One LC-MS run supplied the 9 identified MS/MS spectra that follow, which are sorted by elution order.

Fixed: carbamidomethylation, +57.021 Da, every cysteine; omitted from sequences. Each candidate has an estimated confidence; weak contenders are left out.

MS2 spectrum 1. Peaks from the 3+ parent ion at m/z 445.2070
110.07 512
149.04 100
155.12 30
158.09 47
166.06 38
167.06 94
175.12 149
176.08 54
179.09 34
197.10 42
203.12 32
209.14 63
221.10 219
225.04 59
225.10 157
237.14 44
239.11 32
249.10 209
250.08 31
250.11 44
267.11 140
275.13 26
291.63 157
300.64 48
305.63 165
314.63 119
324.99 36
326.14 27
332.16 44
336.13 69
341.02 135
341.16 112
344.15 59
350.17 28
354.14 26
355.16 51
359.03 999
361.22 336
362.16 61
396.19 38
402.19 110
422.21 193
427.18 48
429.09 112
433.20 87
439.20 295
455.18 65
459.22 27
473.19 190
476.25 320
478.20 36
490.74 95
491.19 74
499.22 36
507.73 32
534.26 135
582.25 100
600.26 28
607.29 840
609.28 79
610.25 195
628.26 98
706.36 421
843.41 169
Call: EHSHHVMDSVR
Match confidence: secure, 99%
PTMs: none
Explained intensity: 65%
Protein match: Tetratricopeptide repeat protein 5 (TTC5, Q8N0Z6)
Ion assignments: 110.07 (Imm-H); 158.09 (y1-NH3); 175.12 (y1); 197.10 (int HS-CO); 209.14 (int HV-CO); 225.10 (int HS); 237.14 (int HV); 239.11 (a2); 249.10 (b2-H2O); 267.11 (b2); 275.13 (int HH); 305.63 (b5-H2O++); 314.63 (b5++); 336.13 (b3-H2O); 344.15 (int HSH-H2O); 354.14 (b3); 355.16 (b6-H2O++); 361.22 (y3); 362.16 (int HSH); 402.19 (y10+++); 422.21 (y7++); 439.20 (prec-H2O+++); 459.22 (y4-NH3); 473.19 (b4-H2O); 476.25 (y4); 478.20 (b8-H2O++); 490.74 (y8++); 499.22 (int HSHH); 534.26 (y9++); 600.26 (a5); 607.29 (y5); 610.25 (b5-H2O); 628.26 (b5); 706.36 (y6); 843.41 (y7)

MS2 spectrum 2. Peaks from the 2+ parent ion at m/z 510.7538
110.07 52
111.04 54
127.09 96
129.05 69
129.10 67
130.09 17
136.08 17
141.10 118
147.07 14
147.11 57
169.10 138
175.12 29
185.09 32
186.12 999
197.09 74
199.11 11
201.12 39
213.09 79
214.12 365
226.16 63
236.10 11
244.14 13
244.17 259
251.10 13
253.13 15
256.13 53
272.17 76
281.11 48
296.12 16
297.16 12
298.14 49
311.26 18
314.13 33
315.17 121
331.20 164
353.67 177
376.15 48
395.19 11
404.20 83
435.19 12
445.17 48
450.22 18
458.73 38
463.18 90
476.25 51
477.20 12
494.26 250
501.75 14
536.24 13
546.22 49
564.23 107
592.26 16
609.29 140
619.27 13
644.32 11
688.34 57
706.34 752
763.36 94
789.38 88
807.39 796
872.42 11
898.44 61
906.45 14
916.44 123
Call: NVTPDYSPK
Match confidence: secure, 99%
PTMs: none
Explained intensity: 78%
Protein match: Tetratricopeptide repeat protein 5 (TTC5, Q8N0Z6)
Ion assignments: 129.10 (y1-H2O); 130.09 (y1-NH3); 136.08 (Imm-Y); 147.11 (y1); 185.09 (int SP); 186.12 (a2); 197.09 (b2-NH3); 199.11 (int TP); 201.12 (int VT); 213.09 (int PD); 214.12 (b2); 226.16 (y2-H2O); 244.17 (y2); 251.10 (int YS); 296.12 (int TPD-H2O); 297.16 (b3-H2O); 298.14 (b3-NH3); 314.13 (int TPD); 315.17 (b3); 331.20 (y3); 353.67 (y6++); 376.15 (int PDY); 395.19 (b4-NH3); 404.20 (y7++); 463.18 (int PDYS); 476.25 (y4-H2O); 477.20 (int TPDY); 494.26 (y4); 501.75 (prec-H2O++); 592.26 (y5-NH3); 609.29 (y5); 688.34 (y6-H2O); 706.34 (y6); 789.38 (y7-H2O); 807.39 (y7); 906.45 (y8)

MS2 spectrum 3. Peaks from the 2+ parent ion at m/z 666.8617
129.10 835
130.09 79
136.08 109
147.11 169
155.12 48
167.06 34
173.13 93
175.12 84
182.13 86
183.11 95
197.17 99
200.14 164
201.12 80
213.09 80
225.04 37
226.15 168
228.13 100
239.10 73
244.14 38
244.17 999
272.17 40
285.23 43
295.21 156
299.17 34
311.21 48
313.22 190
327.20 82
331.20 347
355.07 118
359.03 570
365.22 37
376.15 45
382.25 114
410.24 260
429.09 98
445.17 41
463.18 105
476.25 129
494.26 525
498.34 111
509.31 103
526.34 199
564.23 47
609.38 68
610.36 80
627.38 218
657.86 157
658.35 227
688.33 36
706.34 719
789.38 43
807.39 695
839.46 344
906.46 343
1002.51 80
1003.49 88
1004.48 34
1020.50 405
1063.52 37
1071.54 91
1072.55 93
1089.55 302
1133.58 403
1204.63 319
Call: KALNVTPDYSPK
Match confidence: secure, 99%
PTMs: none
Explained intensity: 85%
Protein match: Tetratricopeptide repeat protein 5 (TTC5, Q8N0Z6)
Ion assignments: 129.10 (y1-H2O); 130.09 (y1-NH3); 136.08 (Imm-Y); 147.11 (y1); 173.13 (int VT-CO); 182.13 (b2-H2O); 183.11 (b2-NH3); 200.14 (b2); 201.12 (int VT); 213.09 (int PD); 226.15 (y2-H2O); 228.13 (int LN); 244.17 (y2); 285.23 (a3); 295.21 (b3-H2O); 299.17 (int ALN); 313.22 (b3); 327.20 (int LNV); 331.20 (y3); 376.15 (int PDY); 410.24 (b4-NH3); 463.18 (int PDYS); 476.25 (y4-H2O); 494.26 (y4); 498.34 (a5); 509.31 (b5-NH3); 526.34 (b5); 609.38 (b6-H2O); 610.36 (b6-NH3); 627.38 (b6); 657.86 (prec-H2O++); 658.35 (prec-NH3++); 688.33 (y6-H2O); 706.34 (y6); 789.38 (y7-H2O); 807.39 (y7); 839.46 (b8); 906.46 (y8); 1020.50 (y9); 1071.54 (b10-H2O); 1072.55 (b10-H2O 13C); 1089.55 (b10); 1133.58 (y10); 1204.63 (y11)

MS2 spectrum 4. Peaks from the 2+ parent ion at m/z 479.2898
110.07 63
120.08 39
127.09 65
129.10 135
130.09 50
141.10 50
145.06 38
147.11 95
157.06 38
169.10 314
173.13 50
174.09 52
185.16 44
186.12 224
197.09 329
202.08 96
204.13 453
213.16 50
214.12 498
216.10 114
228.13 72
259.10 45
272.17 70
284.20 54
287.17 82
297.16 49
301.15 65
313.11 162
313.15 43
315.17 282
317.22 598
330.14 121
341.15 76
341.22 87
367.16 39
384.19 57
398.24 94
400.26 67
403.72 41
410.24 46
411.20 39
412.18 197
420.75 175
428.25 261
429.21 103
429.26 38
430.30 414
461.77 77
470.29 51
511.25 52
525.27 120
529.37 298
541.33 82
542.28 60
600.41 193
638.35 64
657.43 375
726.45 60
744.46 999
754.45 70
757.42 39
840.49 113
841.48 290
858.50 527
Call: VNSGAVILGK
Match confidence: secure, 99%
PTMs: none
Explained intensity: 78%
Protein match: Tetratricopeptide repeat protein 5 (TTC5, Q8N0Z6)
Ion assignments: 129.10 (y1-H2O); 130.09 (y1-NH3); 145.06 (int SG); 147.11 (y1); 174.09 (int NS-CO); 185.16 (int VI-CO); 186.12 (a2); 197.09 (b2-NH3); 202.08 (int NS); 204.13 (y2); 213.16 (int VI); 214.12 (b2); 216.10 (int SGA); 228.13 (int GAV); 259.10 (int NSG); 284.20 (int AVI); 301.15 (b3); 315.17 (int SGAV); 317.22 (y3); 330.14 (int NSGA); 341.15 (b4-NH3); 341.22 (int GAVI); 411.20 (b5-H2O); 412.18 (b5-NH3); 420.75 (y9-H2O++); 429.21 (b5); 430.30 (y4); 470.29 (prec-H2O++); 511.25 (b6-NH3); 529.37 (y5); 600.41 (y6); 657.43 (y7); 726.45 (y8-H2O); 744.46 (y8); 754.45 (b8); 840.49 (y9-H2O); 841.48 (y9-NH3); 858.50 (y9)

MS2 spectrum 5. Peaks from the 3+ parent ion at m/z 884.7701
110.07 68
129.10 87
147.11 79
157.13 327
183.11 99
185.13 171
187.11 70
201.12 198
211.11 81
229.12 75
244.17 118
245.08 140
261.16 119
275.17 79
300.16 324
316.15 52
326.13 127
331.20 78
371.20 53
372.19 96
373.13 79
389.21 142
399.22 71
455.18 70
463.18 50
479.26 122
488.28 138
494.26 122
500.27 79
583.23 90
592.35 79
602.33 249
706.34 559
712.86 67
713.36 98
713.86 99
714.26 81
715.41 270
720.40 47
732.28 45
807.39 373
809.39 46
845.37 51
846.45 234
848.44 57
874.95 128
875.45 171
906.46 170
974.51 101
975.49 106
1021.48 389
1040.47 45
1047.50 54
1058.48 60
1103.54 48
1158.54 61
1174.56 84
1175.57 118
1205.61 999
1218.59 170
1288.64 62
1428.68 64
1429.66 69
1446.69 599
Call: [Acetyl]-AVFRGRMSMKEVDEQMLNVQNK
Match confidence: secure, 99%
PTMs: acetylation on the N-terminus
Explained intensity: 29%
Ion assignments: 129.10 (y1-H2O); 147.11 (y1); 185.13 (a2); 261.16 (y2); 372.19 (y3-NH3); 373.13 (int DEQ); 389.21 (y3); 488.28 (y4); 602.33 (y5); 715.41 (y6); 846.45 (y7); 974.51 (y8); 1103.54 (y9); 1218.59 (y10); 1428.68 (y12-H2O); 1429.66 (y12-NH3); 1446.69 (y12)

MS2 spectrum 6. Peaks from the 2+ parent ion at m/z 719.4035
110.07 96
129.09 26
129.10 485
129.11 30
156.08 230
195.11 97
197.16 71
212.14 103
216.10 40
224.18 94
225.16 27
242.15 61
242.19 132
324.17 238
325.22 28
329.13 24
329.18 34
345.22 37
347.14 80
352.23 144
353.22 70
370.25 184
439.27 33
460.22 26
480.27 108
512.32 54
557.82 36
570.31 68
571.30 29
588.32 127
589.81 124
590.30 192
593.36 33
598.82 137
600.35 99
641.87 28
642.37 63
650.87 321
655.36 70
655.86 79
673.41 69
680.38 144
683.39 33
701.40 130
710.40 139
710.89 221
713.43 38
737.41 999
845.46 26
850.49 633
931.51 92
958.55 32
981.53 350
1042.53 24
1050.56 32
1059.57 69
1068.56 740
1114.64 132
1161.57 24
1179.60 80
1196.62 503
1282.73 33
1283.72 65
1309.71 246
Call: KLQSMLGSLRPAH
Match confidence: secure, 99%
PTMs: none
Explained intensity: 80%
Protein match: Tetratricopeptide repeat protein 5 (TTC5, Q8N0Z6)
Ion assignments: 110.07 (Imm-H); 156.08 (y1); 216.10 (int QS); 224.18 (b2-H2O); 225.16 (b2-NH3); 242.15 (int LQ); 242.19 (b2); 324.17 (y3); 329.13 (int QSM-H2O); 329.18 (int LQS); 347.14 (int QSM); 352.23 (b3-H2O); 353.22 (b3-NH3); 370.25 (b3); 439.27 (b4-H2O); 460.22 (int LQSM); 480.27 (y4); 557.82 (b10++); 570.31 (b5-H2O); 571.30 (b5-NH3); 588.32 (b5); 589.81 (y11-H2O++); 590.30 (y11-NH3++); 593.36 (y5); 598.82 (y11++); 641.87 (b12++); 655.36 (y12++); 655.86 (y12++ 13C); 673.41 (a6); 680.38 (y6); 683.39 (b6-H2O); 701.40 (b6); 710.40 (prec-H2O++); 710.89 (prec-NH3++); 737.41 (y7); 845.46 (b8); 850.49 (y8); 981.53 (y9); 1050.56 (y10-H2O); 1068.56 (y10); 1114.64 (b10); 1179.60 (y11-NH3); 1196.62 (y11); 1282.73 (b12); 1309.71 (y12)

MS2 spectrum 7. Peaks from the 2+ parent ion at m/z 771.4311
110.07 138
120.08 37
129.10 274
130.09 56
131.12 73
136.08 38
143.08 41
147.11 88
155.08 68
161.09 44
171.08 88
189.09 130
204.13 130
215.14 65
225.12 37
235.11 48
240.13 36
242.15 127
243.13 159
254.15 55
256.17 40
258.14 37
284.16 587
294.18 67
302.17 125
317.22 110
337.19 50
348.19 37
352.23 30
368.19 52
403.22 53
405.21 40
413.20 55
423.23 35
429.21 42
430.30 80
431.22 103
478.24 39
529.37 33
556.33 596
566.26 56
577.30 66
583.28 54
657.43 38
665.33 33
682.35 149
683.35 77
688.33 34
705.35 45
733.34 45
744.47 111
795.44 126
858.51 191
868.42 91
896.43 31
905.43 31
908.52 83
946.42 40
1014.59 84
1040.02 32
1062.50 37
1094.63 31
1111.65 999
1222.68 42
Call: STLQ[Deamidated]PGVNSGAVILGK
Match confidence: secure, 99%
PTMs: deamidation on Q4
Explained intensity: 68%
Protein match: Tetratricopeptide repeat protein 5 (TTC5, Q8N0Z6)
Ion assignments: 129.10 (y1-H2O); 130.09 (y1-NH3); 147.11 (y1); 155.08 (int PG); 161.09 (a2); 171.08 (b2-H2O); 189.09 (b2); 204.13 (y2); 215.14 (int TL); 243.13 (int LQ[Deamidated]); 254.15 (int PGV); 284.16 (b3-H2O); 302.17 (b3); 317.22 (y3); 368.19 (int PGVN); 403.22 (a4); 413.20 (b4-H2O); 430.30 (y4); 431.22 (b4); 529.37 (y5); 556.33 (y12++); 657.43 (y7); 744.47 (y8); 858.51 (y9); 1014.59 (y11); 1111.65 (y12); 1222.68 (y13-H2O)

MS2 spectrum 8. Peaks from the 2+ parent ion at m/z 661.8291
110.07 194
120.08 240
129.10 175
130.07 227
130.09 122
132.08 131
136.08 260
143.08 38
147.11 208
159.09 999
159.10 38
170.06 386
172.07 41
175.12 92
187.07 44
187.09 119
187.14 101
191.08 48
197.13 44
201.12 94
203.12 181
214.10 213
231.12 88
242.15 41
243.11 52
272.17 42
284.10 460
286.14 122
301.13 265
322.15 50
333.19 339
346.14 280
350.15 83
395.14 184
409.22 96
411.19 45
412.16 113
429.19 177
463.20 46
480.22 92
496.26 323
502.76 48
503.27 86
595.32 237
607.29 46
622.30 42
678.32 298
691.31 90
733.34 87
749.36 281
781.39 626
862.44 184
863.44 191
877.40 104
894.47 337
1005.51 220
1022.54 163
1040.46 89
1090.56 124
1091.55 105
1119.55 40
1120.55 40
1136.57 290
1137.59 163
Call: WNQLGEVYWK
Match confidence: secure, 99%
PTMs: none
Explained intensity: 54%
Protein match: Tetratricopeptide repeat protein 5 (TTC5, Q8N0Z6)
Ion assignments: 129.10 (y1-H2O); 130.09 (y1-NH3); 136.08 (Imm-Y); 147.11 (y1); 159.09 (Imm-W); 187.07 (int GE); 242.15 (int QL); 243.11 (int NQ); 284.10 (b2-NH3); 286.14 (int GEV); 301.13 (b2); 322.15 (int YW-CO); 333.19 (y2); 350.15 (int YW); 412.16 (b3-NH3); 429.19 (b3); 496.26 (y3); 502.76 (y8-H2O++); 595.32 (y4); 781.39 (y6); 894.47 (y7); 1005.51 (y8-NH3); 1022.54 (y8); 1119.55 (y9-NH3); 1120.55 (y9-NH3 13C); 1136.57 (y9)

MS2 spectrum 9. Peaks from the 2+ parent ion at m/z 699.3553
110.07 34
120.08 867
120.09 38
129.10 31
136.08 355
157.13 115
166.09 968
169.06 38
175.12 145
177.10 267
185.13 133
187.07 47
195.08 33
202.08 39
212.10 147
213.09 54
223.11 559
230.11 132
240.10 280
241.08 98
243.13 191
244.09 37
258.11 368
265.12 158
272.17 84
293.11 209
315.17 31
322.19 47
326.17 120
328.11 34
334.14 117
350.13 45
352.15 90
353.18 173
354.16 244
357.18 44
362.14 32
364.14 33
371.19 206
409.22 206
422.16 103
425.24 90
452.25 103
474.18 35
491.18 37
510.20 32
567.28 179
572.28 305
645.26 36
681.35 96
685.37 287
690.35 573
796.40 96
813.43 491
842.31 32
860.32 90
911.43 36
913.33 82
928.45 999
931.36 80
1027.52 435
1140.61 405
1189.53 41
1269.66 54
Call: QELVDQLYSFR
Match confidence: secure, 99%
PTMs: none
Explained intensity: 64%
Protein match: Tetratricopeptide repeat protein 5 (TTC5, Q8N0Z6)
Ion assignments: 120.08 (Imm-F); 136.08 (Imm-Y); 175.12 (y1); 230.11 (a2); 240.10 (b2-H2O); 241.08 (b2-NH3); 243.13 (int EL); 244.09 (int DQ); 258.11 (b2); 322.19 (y2); 353.18 (b3-H2O); 354.16 (b3-NH3); 357.18 (int DQL); 371.19 (b3); 409.22 (y3); 452.25 (b4-H2O); 567.28 (b5-H2O); 572.28 (y4); 685.37 (y5); 690.35 (prec-H2O++); 796.40 (y6-NH3); 813.43 (y6); 911.43 (y7-NH3); 928.45 (y7); 1027.52 (y8); 1140.61 (y9); 1269.66 (y10)

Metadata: The sample was taken from Homo sapiens. Fragmentation | HCD.